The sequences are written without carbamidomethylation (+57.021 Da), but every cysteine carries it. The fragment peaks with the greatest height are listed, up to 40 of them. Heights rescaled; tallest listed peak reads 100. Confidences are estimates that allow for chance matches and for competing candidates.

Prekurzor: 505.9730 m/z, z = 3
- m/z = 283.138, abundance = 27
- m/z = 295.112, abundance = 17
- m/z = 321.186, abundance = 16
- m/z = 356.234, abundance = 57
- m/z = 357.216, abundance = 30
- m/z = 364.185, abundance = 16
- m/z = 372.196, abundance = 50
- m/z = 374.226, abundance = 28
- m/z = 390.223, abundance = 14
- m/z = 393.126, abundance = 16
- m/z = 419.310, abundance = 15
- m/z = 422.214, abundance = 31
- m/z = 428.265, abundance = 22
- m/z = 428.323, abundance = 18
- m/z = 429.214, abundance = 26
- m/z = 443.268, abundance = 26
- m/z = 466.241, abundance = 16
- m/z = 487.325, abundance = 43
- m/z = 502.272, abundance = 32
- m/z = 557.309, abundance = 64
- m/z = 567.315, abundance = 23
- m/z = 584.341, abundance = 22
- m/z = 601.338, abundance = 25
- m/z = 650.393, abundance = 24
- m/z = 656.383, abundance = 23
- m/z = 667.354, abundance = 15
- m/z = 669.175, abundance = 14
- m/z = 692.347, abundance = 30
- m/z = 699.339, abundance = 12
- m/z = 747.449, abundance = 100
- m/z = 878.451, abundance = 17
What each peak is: 487.325 y4; 650.393 y5; 747.449 y6; 374.226 y6++; 584.341 b5; 321.186 b6++; 356.234 y3-H2O; 357.216 y3-NH3; 567.315 b5-NH3; 429.214 internal NKEG; 502.272 internal PYIQ; 601.338 internal PYIQV
Candidates: {"IVNKEGKPYIQVK": 0.90}
Share of listed intensity explained: 49%
Backbone bonds with an ion: 5 of 12
Order not fixed by the main ion series: I1-E5, I10-K13

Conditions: Sample origin: Hordeum vulgare. The study characterises the proteome of barley mitotic metaphase chromosomes purified by flow cytometric sorting, testing several nuclease-assisted protein extraction and peptide fractionation protocols. Enrichment of chromosomal proteins was assessed against the original root-tip homogenate and the chromosome-depleted fraction. Digestion was done with trypsin. Mass spectrometer used: maXis.